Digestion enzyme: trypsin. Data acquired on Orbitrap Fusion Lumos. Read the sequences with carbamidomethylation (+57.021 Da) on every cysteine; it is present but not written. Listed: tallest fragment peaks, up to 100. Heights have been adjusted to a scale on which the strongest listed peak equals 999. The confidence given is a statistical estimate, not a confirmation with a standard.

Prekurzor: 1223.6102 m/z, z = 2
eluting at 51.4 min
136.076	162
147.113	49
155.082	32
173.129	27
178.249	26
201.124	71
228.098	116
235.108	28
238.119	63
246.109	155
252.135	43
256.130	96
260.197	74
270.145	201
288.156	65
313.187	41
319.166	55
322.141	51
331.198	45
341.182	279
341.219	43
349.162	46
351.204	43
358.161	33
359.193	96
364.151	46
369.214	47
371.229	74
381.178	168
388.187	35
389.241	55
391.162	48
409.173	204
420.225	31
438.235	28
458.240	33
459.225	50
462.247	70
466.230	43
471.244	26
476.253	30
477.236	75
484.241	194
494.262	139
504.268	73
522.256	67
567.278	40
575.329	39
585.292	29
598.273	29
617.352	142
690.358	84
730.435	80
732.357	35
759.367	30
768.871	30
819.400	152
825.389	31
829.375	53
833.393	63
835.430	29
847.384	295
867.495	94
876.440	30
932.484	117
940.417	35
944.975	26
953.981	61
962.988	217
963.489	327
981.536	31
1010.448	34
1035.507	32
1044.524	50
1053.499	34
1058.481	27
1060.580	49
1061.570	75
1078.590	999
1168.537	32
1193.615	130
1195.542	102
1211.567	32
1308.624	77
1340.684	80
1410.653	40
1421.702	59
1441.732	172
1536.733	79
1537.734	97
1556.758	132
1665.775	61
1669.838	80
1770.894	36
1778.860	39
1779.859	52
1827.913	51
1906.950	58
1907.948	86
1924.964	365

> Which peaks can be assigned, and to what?
147.113 is y1, 260.197 is y2, 389.241 is y3, 504.268 is y4, 617.352 is y5, 730.435 is y6, 867.495 is y7, 981.536 is y8, 1078.590 is y9, 1193.615 is y10, 1340.684 is y11, 1441.732 is y12, 1556.758 is y13, 1669.838 is y14, 835.430 is y14++, 1770.894 is y15, 1827.913 is y16, 1924.964 is y17, 962.988 is y17++, 1044.524 is y18++, 201.124 is b2, 288.156 is b3, 359.193 is b4, 522.256 is b5, 371.229 is y3-H2O, 1060.580 is y9-H2O, 1061.570 is y9-NH3, 1906.950 is y17-H2O, 1907.948 is y17-NH3, 953.981 is y17-H2O++, 1035.507 is y18-H2O++, 270.145 is b3-H2O, 341.182 is b4-H2O, 759.367 is b8-H2O, 173.129 is a2, 331.198 is a4, 494.262 is a5, 155.082 is int PG, 228.098 is int SSA-H2O, 235.108 is int AY, 238.119 is int PGT-H2O, 246.109 is int SSA, 256.130 is int PGT, 322.141 is int SAY, 349.162 is int PNH, 358.161 is int LDE, 364.151 is int DTF, 369.214 is int PGTL, 409.173 is int SSAY, 462.247 is int PNHI, 471.244 is int ILDE, 477.236 is int LDTF, 484.241 is int PGTLD, 575.329 is int PNHIL, 585.292 is int PGTLDT, 690.358 is int PNHILD, 136.076 is immonium Y, 963.489 is y17++ isotope

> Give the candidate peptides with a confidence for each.
ISSAYPGTLDTFDPNHILDEIK, probability 99%

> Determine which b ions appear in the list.
b2, b3, b4 and b5.